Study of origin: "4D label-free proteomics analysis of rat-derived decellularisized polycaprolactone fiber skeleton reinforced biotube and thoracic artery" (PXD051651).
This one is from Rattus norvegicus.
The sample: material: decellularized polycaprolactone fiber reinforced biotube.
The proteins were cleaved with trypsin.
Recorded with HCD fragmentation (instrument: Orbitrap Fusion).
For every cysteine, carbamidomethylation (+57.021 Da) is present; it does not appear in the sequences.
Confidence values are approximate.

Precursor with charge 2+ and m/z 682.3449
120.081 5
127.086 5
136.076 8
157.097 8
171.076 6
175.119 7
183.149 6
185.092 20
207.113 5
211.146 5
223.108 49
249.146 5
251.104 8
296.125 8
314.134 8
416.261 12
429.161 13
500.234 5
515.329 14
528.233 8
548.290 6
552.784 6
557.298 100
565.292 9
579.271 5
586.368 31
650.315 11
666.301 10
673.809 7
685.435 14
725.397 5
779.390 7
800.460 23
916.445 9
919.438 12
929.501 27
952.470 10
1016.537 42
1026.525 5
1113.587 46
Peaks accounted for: 175.12 y1 +R | 416.26 y4 +AVA | 515.33 y5 +V | 586.37 y6 +A | 685.44 y7 +V | 800.46 y8 +D | 929.50 y9 +E | 1016.54 y10 +S | 1113.59 y11 +P | 557.30 y11++ | 251.10 b2 +SY | 548.29 y11-H2O++ | 223.11 a2 | 157.10 PS-CO internal | 185.09 PS internal | 296.13 PSE-H2O internal | 314.13 PSE internal | 429.16 PSED internal | 528.23 PSEDV internal | 136.08 immonium Y
Interpretation: SYPSEDVAVAVAR
Assignment confidence: 0.99
Theoretical neutral mass: 1362.6779 Da; Precursor mass error: -2.0 ppm; Bonds covered: 9 of 12; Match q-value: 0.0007; Neutral mass: 1362.675 Da; Residues whose order the peaks leave open: S1-Y2, A10-A12